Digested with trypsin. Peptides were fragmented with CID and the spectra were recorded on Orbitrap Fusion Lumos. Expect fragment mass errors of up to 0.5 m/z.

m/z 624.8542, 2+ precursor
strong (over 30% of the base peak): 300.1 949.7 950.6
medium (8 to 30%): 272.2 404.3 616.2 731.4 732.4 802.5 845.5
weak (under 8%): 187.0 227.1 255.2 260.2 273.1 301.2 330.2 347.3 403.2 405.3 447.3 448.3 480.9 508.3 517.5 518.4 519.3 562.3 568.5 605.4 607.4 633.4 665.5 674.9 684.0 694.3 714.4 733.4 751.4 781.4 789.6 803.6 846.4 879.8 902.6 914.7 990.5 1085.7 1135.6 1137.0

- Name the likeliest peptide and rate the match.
  LWFADVLGSLK, secure

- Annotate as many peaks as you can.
  260.2 [y2]; 347.3 [y3]; 404.3 [y4]; 517.5 [y5]; 731.4 [y7]; 802.5 [y8]; 949.7 [y9]; 300.1 [b2]; 447.3 [b3]; 518.4 [b4]; 732.4 [b6]; 845.5 [b7]; 902.6 [b8]; 272.2 [a2]; 616.2 [precursor-H2O++]; 405.3 [y4 13C]; 519.3 [b4 13C]; 733.4 [b6 13C]; 803.6 [y8 13C]; 846.4 [b7 13C]; 950.6 [y9 13C]

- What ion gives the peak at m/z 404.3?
  The signal at m/z 404.3 corresponds to y4, namely the last 4 residues (GSLK), charge 1+.

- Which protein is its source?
  Glutamine synthetase (L860_08205, A0A9X5LTL6), residues 11 to 21; it is shared, with other genes numbering 1.